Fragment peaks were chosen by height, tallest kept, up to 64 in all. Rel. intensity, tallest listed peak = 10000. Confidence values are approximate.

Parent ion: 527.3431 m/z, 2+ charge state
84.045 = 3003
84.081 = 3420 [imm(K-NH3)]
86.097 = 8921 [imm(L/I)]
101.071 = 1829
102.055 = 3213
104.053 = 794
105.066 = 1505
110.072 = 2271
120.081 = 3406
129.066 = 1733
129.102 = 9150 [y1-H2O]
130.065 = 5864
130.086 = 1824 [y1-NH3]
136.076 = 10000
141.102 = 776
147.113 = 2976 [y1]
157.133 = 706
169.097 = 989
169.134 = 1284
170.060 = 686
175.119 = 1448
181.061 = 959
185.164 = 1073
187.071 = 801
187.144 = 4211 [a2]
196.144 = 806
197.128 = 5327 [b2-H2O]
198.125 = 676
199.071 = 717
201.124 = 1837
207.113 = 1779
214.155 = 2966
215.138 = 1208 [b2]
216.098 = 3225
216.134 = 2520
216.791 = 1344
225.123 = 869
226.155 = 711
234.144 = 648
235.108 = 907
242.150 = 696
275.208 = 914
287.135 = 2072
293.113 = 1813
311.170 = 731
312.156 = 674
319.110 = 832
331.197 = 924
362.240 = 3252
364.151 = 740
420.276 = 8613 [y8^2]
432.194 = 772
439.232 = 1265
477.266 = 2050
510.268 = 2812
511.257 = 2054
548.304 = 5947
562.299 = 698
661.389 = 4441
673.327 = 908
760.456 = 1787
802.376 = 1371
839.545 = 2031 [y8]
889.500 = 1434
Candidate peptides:
* TLPAALRALK (60%)
Another precursor seems to contribute: QISQAYEVLADSKK (3+, m/z 527.28): b2 242.150, y2 275.208, y3 362.240, y4 477.266, y5 548.304, y6 661.389, y7 760.456, y8 889.500

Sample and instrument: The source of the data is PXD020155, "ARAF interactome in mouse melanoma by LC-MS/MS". Biological source: Mus musculus. Sample conditions: strain: NRAS-mutated mouse melanoma cells; material: cultured melanoma cells; medium: HAM F-12 with 10% fetal bovine serum; extract: anti-ARAF immunoprecipitation, on-bead tryptic digest. Digestion: trypsin. Acquired on Q Exactive HF-X with HCD.